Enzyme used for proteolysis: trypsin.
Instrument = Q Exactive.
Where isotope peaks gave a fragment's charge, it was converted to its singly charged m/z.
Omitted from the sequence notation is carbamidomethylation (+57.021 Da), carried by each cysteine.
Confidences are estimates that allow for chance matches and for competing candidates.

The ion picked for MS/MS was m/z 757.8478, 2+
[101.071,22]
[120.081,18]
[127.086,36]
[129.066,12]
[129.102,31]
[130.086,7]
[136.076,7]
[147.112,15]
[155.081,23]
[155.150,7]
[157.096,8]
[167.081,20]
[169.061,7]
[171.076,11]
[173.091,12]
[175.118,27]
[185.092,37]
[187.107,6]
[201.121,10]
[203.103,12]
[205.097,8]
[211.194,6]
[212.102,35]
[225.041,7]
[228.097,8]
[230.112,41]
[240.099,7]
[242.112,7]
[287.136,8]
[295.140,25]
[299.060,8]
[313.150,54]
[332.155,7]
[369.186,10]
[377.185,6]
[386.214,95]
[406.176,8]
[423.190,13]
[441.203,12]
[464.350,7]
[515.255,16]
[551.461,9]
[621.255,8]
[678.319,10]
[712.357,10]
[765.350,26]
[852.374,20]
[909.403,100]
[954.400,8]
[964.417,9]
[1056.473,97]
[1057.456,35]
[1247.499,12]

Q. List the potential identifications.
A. GATTQFGSSYEPNR
Chance of being right: 99%

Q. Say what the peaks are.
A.
909.403,y8
1056.473,y9
386.214,y3
313.150,b4-H2O
230.112,b3
185.092,int. TT-H2O
212.102,b3-H2O
175.118,y1
765.350,y6
155.081,int. AT-H2O
101.071,a2
852.374,y7
120.081,imm F
515.255,y4
203.103,int. TT
173.091,int. AT
129.066,b2
441.203,b5-H2O
369.186,y3-NH3
678.319,y5
205.097,int. FG
136.076,imm Y

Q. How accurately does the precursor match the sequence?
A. A theoretical m/z of 757.8471 puts the error at +0.9 ppm.

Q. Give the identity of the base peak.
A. The ion y8 accounts for m/z 909.403: the last 8 residues (GSSYEPNR), charge 1+.

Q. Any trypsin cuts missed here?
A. Missed cleavages: none.

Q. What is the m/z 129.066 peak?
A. Peak at m/z 129.066, assigned b2: the first 2 residues (GA), charge 1+.